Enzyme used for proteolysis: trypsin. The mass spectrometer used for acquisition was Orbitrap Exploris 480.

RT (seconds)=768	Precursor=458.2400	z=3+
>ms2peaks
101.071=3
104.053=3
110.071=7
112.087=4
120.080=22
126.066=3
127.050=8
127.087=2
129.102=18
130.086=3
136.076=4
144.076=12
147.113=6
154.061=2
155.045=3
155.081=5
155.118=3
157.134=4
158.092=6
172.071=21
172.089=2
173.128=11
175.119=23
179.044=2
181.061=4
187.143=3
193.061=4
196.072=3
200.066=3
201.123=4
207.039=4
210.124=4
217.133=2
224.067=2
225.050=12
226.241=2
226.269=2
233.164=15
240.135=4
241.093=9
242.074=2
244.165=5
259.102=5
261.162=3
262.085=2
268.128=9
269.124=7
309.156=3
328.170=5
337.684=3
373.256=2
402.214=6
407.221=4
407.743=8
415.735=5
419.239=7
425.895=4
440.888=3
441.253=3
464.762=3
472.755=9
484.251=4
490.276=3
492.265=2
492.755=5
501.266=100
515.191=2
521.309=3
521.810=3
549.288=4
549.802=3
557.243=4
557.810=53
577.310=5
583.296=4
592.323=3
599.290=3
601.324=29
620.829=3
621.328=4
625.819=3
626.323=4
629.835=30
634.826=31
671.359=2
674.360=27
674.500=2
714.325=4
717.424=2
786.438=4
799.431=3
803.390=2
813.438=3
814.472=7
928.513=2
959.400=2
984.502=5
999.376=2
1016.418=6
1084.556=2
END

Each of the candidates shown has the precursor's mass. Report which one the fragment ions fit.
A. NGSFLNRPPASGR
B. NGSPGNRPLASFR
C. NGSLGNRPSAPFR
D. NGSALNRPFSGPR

Chosen: C (NGSLGNRPSAPFR).

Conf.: confident
Identified fragments:
- immonium R-NH3, 112.087
- immonium F, 120.080
- a2, 144.076
- b2-H2O, 154.061
- b2-NH3, 155.045
- y1-NH3, 158.092
- b2, 172.071
- internal SL-CO, 173.128
- y1, 175.119
- internal SL, 201.123
- y3^2, 210.124
- b3-H2O, 241.093
- b3-NH3, 242.074
- b3, 259.102
- internal GNR, 328.170
- y6^2, 337.684
- y3-NH3, 402.214
- y7-NH3^2, 407.221
- y7^2, 415.735
- y3, 419.239
- internal LGNR, 441.253
- y8^2, 472.755
- y4, 490.276
- y9-H2O^2, 492.265
- y9-NH3^2, 492.755
- y9^2, 501.266
- y10^2, 557.810
- y5, 577.310
- y11-H2O^2, 592.323
- y11^2, 601.324
- y12-H2O^2, 620.829
- y12-NH3^2, 621.328
- y12^2, 629.835
- y6, 674.360
- y7-NH3, 813.438
- y9-NH3, 984.502